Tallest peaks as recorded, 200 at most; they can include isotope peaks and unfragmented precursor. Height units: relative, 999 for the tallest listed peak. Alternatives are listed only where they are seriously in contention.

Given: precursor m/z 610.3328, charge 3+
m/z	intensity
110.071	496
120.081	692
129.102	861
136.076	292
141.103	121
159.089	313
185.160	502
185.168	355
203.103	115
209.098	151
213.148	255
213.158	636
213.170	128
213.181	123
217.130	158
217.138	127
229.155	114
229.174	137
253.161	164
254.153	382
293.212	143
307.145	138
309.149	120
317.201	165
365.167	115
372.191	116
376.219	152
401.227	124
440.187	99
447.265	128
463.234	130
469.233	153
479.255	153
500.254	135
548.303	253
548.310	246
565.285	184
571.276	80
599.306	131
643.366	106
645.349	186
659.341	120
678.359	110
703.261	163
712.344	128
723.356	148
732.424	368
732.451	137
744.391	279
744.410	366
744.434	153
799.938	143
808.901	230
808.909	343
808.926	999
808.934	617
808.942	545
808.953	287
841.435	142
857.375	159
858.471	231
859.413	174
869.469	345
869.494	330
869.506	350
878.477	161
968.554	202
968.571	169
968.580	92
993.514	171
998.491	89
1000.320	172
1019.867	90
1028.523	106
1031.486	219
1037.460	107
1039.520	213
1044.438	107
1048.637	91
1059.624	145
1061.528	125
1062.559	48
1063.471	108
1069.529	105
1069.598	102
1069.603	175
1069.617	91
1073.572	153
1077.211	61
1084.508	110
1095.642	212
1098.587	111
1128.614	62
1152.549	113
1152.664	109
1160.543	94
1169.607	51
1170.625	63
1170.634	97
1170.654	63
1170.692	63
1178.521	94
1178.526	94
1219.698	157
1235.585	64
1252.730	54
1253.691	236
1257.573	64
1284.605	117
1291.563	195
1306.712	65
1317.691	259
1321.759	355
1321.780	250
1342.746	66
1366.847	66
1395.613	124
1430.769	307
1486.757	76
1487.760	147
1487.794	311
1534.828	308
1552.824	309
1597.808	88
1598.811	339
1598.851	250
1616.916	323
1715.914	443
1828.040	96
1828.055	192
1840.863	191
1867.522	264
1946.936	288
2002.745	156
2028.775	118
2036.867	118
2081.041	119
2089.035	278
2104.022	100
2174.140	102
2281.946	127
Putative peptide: IVEGLM[Oxidation]TTVHAITATQK - secure, 99%
Mods: oxidation on M6 | Chemical formula: C79H137N21O26S | Calculated mass: 1827.9764 Da | Explained intensity: 30% | Cleavages seen: 13 of 16 | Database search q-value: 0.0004 | Neutral mass: 1827.977 Da
Peaks accounted for: 808.93 y15²⁺, 129.10 y1-H2O, 213.16 b2, 110.07 imm. H, 1715.91 y16, 732.42 y7, 185.17 a2, 1598.81 y15-H2O, 869.49 y8, 1487.79 y14, 1552.82 y15-CH4SO, 1430.77 y13, 744.39 y14²⁺, 1317.69 y12, 548.30 y5, 1253.69 y12-CH4SO, 858.47 y16²⁺, 968.55 y9, 1069.60 y10, 376.22 y3, 799.94 y15-H2O²⁺, 447.27 y4, 659.34 b6, 1152.66 y11-H2O, 643.37 y6-H2O, 1170.65 y11

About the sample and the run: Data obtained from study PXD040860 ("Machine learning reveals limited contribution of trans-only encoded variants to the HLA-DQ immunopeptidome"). This one is from Homo sapiens. HLA-DQ affinity purification with SPVL3 antibody from cell pellets, acid elution, offline C18 RP-HPLC fractionation at pH 2 (2-min fractions), with iRT peptides added; nanoLC C18 gradient, TripleTOF 5600, positive mode IDA with CID. Keep in mind that nobody digested this sample with a protease before measuring it. For these measurements the instrument was TripleTOF 5600.